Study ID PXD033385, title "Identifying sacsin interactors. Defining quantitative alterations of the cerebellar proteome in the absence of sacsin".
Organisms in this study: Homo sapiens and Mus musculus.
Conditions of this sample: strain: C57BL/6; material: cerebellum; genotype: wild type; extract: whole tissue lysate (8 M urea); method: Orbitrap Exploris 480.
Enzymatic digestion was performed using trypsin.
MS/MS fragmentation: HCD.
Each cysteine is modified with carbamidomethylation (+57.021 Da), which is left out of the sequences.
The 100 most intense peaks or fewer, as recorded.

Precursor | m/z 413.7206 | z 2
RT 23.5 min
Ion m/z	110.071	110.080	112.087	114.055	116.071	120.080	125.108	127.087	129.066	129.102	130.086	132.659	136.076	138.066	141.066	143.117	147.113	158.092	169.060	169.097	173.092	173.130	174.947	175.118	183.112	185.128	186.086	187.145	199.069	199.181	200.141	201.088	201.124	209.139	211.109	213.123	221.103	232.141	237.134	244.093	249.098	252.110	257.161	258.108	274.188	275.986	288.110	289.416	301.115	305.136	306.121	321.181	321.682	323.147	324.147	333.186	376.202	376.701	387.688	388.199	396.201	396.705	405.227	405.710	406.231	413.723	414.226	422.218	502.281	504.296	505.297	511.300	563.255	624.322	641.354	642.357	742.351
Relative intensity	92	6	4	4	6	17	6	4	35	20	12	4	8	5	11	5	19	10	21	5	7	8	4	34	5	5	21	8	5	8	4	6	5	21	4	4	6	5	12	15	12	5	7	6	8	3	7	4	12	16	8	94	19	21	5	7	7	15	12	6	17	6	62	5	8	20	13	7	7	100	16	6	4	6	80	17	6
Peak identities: 504.296 is y4 | 321.181 is y5++ | 110.071 is H immonium | 641.354 is y5 | 405.227 is y3 | 175.118 is y1 | 209.139 is int. HV-CO | 323.147 is b3 | 186.086 is b2 | 169.060 is b2-NH3 | 413.723 is precursor++ | 321.682 is y5++ M+1 | 642.357 is y5 M+1 | 305.136 is b3-H2O | 505.297 is y4 M+1 | 376.701 is y6-NH3++ | 414.226 is precursor++ M+1 | 237.134 is int. HV | 158.092 is a2 | 274.188 is y2 | 306.121 is b3-NH3 | 406.231 is y3 M+1 | 422.218 is b4 | 257.161 is y2-NH3 | 388.199 is y3-NH3 | 624.322 is y5-NH3 | 324.147 is b3 M+1 | 112.087 is R-NH3 immonium
Leading candidate: GQHVMVR [almost certain]
Modified residues: none; Precursor error: -1.6 ppm; Bonds covered: 5 of 6; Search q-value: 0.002; Source protein: Vesicle-fusing ATPase (Nsf, P46460); Location: 32-38; Species: Mus musculus; Termini: one end was not made by the enzyme